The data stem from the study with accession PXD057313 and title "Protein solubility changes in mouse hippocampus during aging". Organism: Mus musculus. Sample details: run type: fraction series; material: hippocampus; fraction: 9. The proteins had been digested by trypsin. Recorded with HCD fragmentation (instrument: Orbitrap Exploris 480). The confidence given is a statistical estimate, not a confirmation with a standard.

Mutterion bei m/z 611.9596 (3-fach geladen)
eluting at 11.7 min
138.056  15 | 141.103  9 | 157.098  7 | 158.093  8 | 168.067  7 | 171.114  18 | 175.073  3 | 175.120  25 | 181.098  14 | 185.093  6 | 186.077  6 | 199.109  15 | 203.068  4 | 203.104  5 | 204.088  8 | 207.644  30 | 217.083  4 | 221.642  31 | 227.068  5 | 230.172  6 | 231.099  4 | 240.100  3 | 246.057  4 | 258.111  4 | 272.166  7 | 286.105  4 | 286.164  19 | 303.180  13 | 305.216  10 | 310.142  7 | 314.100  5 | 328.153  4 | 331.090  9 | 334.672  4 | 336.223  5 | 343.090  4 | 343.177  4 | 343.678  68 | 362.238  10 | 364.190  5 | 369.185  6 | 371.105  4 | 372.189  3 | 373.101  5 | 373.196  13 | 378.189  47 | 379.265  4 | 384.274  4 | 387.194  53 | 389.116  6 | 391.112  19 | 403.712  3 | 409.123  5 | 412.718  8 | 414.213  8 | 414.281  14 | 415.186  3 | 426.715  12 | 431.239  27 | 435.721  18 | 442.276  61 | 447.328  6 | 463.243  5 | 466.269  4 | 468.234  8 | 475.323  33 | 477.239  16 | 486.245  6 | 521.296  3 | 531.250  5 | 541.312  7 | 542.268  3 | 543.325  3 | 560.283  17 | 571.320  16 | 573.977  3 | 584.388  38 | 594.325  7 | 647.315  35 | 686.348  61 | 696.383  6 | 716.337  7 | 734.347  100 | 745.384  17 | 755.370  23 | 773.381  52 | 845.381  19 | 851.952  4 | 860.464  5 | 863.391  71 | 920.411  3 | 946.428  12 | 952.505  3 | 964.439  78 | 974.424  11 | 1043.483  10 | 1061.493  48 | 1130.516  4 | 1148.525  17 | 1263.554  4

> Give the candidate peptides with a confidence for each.
[+304.2071]-HEDSPTESSEQGAR (confident, 99%)

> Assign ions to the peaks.
y7 734.347
y9 964.439
y8 863.391
b3++ 343.678
b3 686.348
b1 442.276
b4++ 387.194
b4 773.381
y10 1061.493
b4-H2O++ 378.189
y6 647.315
b1++ 221.642
y4 431.239
y1 175.120
b4-H2O 755.370
y8-H2O 845.381
b2++ 286.164
b5++ 435.721
int(PT-CO) 171.114
a4 745.384
y5 560.283
y11 1148.525
b6-H2O++ 477.239
b2 571.320
int(PT) 199.109
a1 414.281
int(PT-H2O) 181.098
y3 303.180
b5-H2O++ 426.715
y9-H2O 946.428
whole tag 305.216
y10-H2O 1043.483
y4-NH3 414.213
y1-NH3 158.093
int(SP-CO) 157.098
y7-H2O 716.337
int(PTE-H2O) 310.142
int(SP) 185.093
b6++ 486.245
y10++ 531.250
int(TE-CO) 203.104
int(ES) 217.083
b3-H2O++ 334.672
int(DS) 203.068
int(TE) 231.099
int(PTE) 328.153
y11-H2O 1130.516
int(EQ) 258.111
y12 1263.554
a2 543.325
y5-H2O 542.268
int(SS) 175.073
int(SPTE) 415.186
int(EQ-H2O) 240.100

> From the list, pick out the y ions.
y1, y3, y4, y5, y6, y7, y8, y9, y10, y11 and y12.

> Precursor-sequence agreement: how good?
The error is +5.9 ppm relative to the theoretical m/z of 611.9560.

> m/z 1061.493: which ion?
Ion: y10. m/z: 1061.493. Corresponds to the last 10 residues (PTESSEQGAR), charge 1+.